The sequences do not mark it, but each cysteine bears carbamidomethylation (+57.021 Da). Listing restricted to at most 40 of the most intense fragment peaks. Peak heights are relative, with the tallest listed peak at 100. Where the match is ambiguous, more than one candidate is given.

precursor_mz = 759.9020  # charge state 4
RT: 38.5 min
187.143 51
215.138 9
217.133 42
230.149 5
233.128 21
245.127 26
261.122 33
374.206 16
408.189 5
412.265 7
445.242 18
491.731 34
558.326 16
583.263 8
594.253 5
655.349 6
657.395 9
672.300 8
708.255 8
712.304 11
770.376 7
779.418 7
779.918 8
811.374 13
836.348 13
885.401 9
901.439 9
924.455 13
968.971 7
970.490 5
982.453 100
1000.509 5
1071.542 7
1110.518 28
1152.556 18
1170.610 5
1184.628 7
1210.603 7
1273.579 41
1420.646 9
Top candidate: TLPYIALVTKPGVTMADLGIPDDNEHKK
Conf.: 0.90
PTMs: none
Precursor mass error: -7.0 ppm
Species: Flavobacterium johnsoniae
Residues whose order the peaks leave open: T1-L2, P3-K10, P11-L18, G19-I20, N24-E25, H26-K28
Labelled peaks:
187.143 51 [a2]
215.138 9 [b2]
217.133 42 [unknown]
230.149 5 [unknown]
233.128 21 [unknown]
245.127 26 [unknown]
261.122 33 [unknown]
374.206 16 [int. LPY]
408.189 5 [unknown]
412.265 7 [y3]
445.242 18 [int. PYIA]
491.731 34 [y8++]
558.326 16 [int. PYIAL]
583.263 8 [unknown]
594.253 5 [unknown]
655.349 6 [y5]
657.395 9 [int. PYIALV]
672.300 8 [unknown]
708.255 8 [int. PDDNEH]
712.304 11 [unknown]
770.376 7 [y6]
779.418 7 [unknown]
779.918 8 [unknown]
811.374 13 [unknown]
836.348 13 [unknown]
885.401 9 [y7]
901.439 9 [unknown]
924.455 13 [unknown]
968.971 7 [y18++]
970.490 5 [unknown]
982.453 100 [y8]
1000.509 5 [unknown]
1071.542 7 [unknown]
1110.518 28 [unknown]
1152.556 18 [y10]
1170.610 5 [unknown]
1184.628 7 [unknown]
1210.603 7 [unknown]
1273.579 41 [unknown]
1420.646 9 [unknown]

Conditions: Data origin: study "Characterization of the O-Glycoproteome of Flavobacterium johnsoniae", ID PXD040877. Taxon: Flavobacterium johnsoniae UW101. Recorded for this sample: strain: UW101; material: soluble fraction; extract: SDS-PAGE gel bands, trypsin digest. Digestion of the proteins employed trypsin. Data were collected on Orbitrap Fusion Lumos.